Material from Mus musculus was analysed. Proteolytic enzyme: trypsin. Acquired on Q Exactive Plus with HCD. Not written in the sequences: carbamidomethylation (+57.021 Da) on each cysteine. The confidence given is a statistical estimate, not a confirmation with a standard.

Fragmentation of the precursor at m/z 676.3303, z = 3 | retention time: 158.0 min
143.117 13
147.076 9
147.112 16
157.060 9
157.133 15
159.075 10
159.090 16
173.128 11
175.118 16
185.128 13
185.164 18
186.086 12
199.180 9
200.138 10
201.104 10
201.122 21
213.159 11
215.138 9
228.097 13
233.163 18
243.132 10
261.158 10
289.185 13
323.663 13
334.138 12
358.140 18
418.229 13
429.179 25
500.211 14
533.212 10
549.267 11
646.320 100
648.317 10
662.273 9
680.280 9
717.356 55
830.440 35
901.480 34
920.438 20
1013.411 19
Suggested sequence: SSASAEFFADIALAPMEAAK - 0.99
Mass error: -1.3 ppm | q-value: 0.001 | Source protein: Solute carrier family 25 member 3 (Slc25a3, Q8VEM8) | Organism: Mus musculus | Observed mass: 2025.969 Da | Stretches of unproven order: S1-E6, F8-D10
Peaks accounted for:
143.117 13 ?
147.076 9 a2
147.112 16 y1
157.060 9 b2-H2O
157.133 15 IA-CO internal
159.075 10 SA internal
159.090 16 ?
173.128 11 ?
175.118 16 ?
185.128 13 IA internal
185.164 18 ?
186.086 12 ?
199.180 9 ?
200.138 10 y2-H2O
201.104 10 y4-NH3++
201.122 21 y2-NH3
213.159 11 ?
215.138 9 ?
228.097 13 b3-H2O
233.163 18 ?
243.132 10 ?
261.158 10 ?
289.185 13 y3
323.663 13 y6++
334.138 12 FAD internal
358.140 18 PME internal
418.229 13 y4
429.179 25 APME internal
500.211 14 PMEAA internal
533.212 10 b6
549.267 11 y5
646.320 100 y6
648.317 10 ?
662.273 9 b7-H2O
680.280 9 b7
717.356 55 y7
830.440 35 y8
901.480 34 y9
920.438 20 ?
1013.411 19 b10